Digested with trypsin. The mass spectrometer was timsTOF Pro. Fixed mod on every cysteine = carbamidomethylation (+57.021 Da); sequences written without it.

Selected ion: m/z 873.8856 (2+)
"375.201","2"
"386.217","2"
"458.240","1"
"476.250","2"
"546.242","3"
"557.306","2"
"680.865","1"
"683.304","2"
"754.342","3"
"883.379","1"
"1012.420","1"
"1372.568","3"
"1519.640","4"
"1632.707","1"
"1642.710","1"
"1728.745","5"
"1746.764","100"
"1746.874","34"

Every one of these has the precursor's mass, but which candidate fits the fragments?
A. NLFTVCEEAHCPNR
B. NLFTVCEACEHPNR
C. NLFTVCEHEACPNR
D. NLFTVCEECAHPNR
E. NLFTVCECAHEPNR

Pick A, NLFTVCEEAHCPNR. Matched b and y ions by option: 11 for A, 8 for B, 9 for C, 9 for D and 8 for E.

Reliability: almost certain, 99%
What each peak is:
- b3, 375.201
- y3, 386.217
- b4-H2O, 458.240
- b4, 476.250
- y4, 546.242
- b5-H2O, 557.306
- y5, 683.304
- y6, 754.342
- y7, 883.379
- y8, 1012.420
- y11, 1372.568
- y12, 1519.640
- y13, 1632.707
- p, 1746.764